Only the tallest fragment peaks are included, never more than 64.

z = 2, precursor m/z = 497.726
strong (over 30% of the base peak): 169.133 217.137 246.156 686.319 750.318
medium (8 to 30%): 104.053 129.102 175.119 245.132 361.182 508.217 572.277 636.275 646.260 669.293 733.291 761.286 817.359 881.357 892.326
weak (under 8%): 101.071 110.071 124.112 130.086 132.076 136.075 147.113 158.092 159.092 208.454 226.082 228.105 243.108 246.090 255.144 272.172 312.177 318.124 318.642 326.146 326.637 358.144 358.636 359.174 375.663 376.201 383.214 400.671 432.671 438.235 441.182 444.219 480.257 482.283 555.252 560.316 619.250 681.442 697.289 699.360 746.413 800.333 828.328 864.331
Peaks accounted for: imm(Q) = 101.071, imm(M) = 104.053, y1-NH3 = 158.092, y1 = 175.119, a2 = 217.137, NQ internal = 243.108, b2 = 245.132, MN internal = 246.090, y2 = 246.156, y5++ = 318.642, b3 = 359.174, y3 = 361.182, y6++ = 375.663, y7-NH3++ = 432.671, y7++ = 441.182, y4-CH4SO = 444.219, y4 = 508.217, y5-CH4SO = 572.277, y5-NH3 = 619.250, y5 = 636.275, y6-CH4SO = 686.319, y6-NH3 = 733.291, y6 = 750.318, y7-CH4SO = 817.359, y7-NH3 = 864.331, y7 = 881.357
Possible peptides:
1. LMNQM[Oxidation]N[Deamidated]AR (secure, 99%)
Modifications: oxidation on M5 and deamidation on N6
Chemical formula: C38H67N13O14S2
Explained intensity: 65%
Cleavages seen: 7 of 7
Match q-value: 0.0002
Residues the ladder does not order: none

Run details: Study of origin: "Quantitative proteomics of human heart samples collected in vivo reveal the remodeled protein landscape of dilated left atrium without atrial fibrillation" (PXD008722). The specimen is from Homo sapiens. Sample details: material: right atrium biopsy; clinical group: mitral valve regurgitation; fraction: 3. The sample was digested using trypsin. Acquisition: HCD on Q Exactive.